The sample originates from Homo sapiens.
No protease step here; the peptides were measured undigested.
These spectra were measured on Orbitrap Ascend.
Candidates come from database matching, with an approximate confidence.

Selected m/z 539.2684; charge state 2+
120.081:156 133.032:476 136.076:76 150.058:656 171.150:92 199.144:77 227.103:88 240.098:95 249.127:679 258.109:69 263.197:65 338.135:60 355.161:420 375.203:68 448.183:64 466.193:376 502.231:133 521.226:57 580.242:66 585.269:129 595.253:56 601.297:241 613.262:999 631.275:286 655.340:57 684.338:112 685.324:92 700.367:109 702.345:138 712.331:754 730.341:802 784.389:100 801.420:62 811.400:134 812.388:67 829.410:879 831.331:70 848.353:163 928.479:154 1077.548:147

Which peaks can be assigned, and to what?
  150.058 y1 +M
  249.127 y2 +V
  227.103 b2 +EP
  631.275 b5 +EQF
  730.341 b6 +V
  829.410 b7 +V
  928.479 b8 +V
  338.135 b3-H2O
  466.193 b4-H2O
  613.262 b5-H2O
  712.331 b6-H2O
  811.400 b7-H2O
  812.388 b7-NH3
  702.345 a6
  801.420 a7
  171.150 VV-CO internal
  199.144 VV internal
  240.098 EQ-H2O internal
  258.109 EQ internal
  355.161 PEQ internal
  375.203 QFV internal
  502.231 PEQF internal
  601.297 PEQFV internal
  700.367 PEQFVV internal
  120.081 immonium F

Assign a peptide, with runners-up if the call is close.
1. EPEQFVVVM [99%]

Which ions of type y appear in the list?
y1 and y2.

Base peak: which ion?
m/z: 613.262 | Ion: b5-H2O | Description: the first 5 residues (EPEQF), charge 1+ after loss of water

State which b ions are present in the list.
b2, b5, b6, b7 and b8.

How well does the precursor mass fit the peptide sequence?
theoretical_mz=539.2679; error=+0.9 ppm.